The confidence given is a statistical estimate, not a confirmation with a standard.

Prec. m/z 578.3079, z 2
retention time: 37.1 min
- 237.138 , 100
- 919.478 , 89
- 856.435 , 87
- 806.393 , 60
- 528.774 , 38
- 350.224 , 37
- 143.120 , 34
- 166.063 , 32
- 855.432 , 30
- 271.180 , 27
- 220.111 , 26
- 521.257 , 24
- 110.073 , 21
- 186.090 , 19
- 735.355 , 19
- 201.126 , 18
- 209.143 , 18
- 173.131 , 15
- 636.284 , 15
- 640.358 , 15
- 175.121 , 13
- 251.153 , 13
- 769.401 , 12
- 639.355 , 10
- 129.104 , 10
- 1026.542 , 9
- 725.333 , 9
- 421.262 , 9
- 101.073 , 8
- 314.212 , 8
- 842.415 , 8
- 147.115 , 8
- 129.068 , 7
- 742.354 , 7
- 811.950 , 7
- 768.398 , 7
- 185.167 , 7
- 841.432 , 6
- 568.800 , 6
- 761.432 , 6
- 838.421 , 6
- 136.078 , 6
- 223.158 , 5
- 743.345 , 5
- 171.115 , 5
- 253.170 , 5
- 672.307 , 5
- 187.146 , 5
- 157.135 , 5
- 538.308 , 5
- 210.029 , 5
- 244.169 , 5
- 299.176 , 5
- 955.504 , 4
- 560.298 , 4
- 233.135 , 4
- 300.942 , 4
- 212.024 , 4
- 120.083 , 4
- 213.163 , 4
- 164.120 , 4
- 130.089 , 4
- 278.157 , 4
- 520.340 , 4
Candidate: VHLAVDTGMGR
Assignment confidence: firm, 99%
Mods: none; Molecular formula: C48H82N16O15S; Calculated mass: 1154.5866 Da; Precursor error: +12.6 ppm; Intensity explained: 50%; Order taken from the database: T7-G10
Annotated peaks: 110.073 (imm H) | 143.120 (int(AV-CO)) | 171.115 (int(AV)) | 175.121 (y1) | 209.143 (a2) | 223.158 (int(HL-CO)) | 237.138 (b2) | 251.153 (int(HL)) | 350.224 (b3) | 421.262 (b4) | 521.257 (y5) | 528.774 (y10^2+) | 636.284 (y6) | 735.355 (y7) | 806.393 (y8) | 919.478 (y9)
Likely interfering peptide: GAGISETYTVR (2+), giving 129.068 (b2) | 186.090 (b3) | 299.176 (b4) | 538.308 (y4) | 639.355 (y5) | 768.398 (y6) | 855.432 (y7)

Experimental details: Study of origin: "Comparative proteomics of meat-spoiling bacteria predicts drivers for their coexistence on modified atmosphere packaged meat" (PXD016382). The sample: material: bacterial cells; medium: meat simulation medium; time: exponential growth phase. Enzyme used for proteolysis: trypsin. Measured on Q Exactive HF-X (HCD).